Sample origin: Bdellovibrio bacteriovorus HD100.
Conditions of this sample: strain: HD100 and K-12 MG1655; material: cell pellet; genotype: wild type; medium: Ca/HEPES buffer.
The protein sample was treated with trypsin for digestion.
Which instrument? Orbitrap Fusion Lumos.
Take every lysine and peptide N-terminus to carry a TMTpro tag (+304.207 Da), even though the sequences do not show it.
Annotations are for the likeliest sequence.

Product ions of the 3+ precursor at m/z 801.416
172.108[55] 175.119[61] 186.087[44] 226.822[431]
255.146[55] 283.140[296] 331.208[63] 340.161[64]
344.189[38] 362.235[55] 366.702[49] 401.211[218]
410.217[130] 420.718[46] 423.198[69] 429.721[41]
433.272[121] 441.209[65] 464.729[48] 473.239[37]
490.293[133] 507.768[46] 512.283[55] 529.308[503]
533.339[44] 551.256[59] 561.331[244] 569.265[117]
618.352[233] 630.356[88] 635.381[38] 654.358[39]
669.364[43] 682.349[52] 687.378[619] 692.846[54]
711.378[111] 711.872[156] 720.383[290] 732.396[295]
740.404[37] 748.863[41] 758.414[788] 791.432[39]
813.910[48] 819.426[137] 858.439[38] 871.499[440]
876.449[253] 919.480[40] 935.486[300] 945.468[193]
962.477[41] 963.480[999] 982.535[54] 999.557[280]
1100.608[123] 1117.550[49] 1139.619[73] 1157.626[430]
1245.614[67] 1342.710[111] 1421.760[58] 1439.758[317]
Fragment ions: y1 (175.119); y3 (331.208); y5 (529.308); y6 (630.356); y7 (687.378); y7++ (344.189); y8 (758.414); y9 (871.499); y10 (999.557); y11 (1100.608); y12 (1157.626); y14 (1342.710); y15 (1439.758); y15++ (720.383); b1 (362.235); b2 (433.272); b3 (490.293); b4 (561.331); b5 (618.352); b6 (732.396); b7 (819.426); b8 (876.449); b9 (963.480); b11 (1117.550); b12 (1245.614); y5-NH3 (512.283); y7-H2O (669.364); y8-H2O (740.404); y10-NH3 (982.535); y12-H2O (1139.619); y15-H2O (1421.760); y15-H2O++ (711.378); y15-NH3++ (711.872); b8-H2O (858.439); b9-H2O (945.468); a4 (533.339); a7 (791.432); a9 (935.486); internal GQ (186.087); internal PGQ (283.140); internal PGQG (340.161); internal PGQGT (441.209); internal PGQGTQ (569.265)
Sequence: GAGAGNSGSPGQGTQLAGTPTGVR
Probability correct: 99%
Runners-up: none found
PTMs: only the fixed ones; Calculated monoisotopic mass: 2401.2271 Da; Intensity explained: 84%; Backbone bonds with an ion: 21 of 23; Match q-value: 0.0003; Source protein: TonB C-terminal domain-containing protein (Bd3768, Q6MGZ7); Observed mass: 2401.226 Da